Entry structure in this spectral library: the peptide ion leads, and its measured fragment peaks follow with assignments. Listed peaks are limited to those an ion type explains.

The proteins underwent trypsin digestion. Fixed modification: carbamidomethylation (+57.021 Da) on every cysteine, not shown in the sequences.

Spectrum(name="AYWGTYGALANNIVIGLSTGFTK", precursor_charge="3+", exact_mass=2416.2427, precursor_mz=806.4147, mz=np.array([452.255,561.235,640.338,724.302,742.322,753.410,781.334,792.415,810.437,870.389,923.526,1022.584,1054.497,1135.685,1168.547,1265.560,1282.588,1395.680,1434.823]), int=np.array([13.6,7.1,16.2,15.6,10.2,16.9,12.2,9.3,100.0,11.7,83.8,79.2,11.1,11.9,8.0,12.7,19.7,13.0,6.7]), ion=["y4","b5-H2O","y6","b6-H2O","b6","y7","b7-H2O","y8-H2O","y8","b8","y9","y10","b10","y11","b11","b12-NH3","b12","b13","y14"])
Match confidence: secure

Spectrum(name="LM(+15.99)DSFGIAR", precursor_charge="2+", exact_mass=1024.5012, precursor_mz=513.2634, mz=np.array([359.243,376.156,416.267,563.320,650.355,747.367,765.384,848.420]), int=np.array([28.2,23.7,91.6,30.1,100.0,14.1,57.0,49.3]), ion=["y3","b3","y4","y5","y6","y7-H2O","y7","y8-CH4SO"])
Match confidence: secure

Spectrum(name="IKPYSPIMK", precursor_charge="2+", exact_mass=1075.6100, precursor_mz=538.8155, mz=np.array([278.155,418.221,445.208,488.295,530.306,558.297,575.325,782.439,835.437]), int=np.array([59.4,20.0,36.0,80.7,24.8,34.7,44.7,11.2,100.0]), ion=["y2","y7++","internal PYSP","y4","prec-NH3++","y5-NH3","y5","b7-NH3","y7"])
Match confidence: secure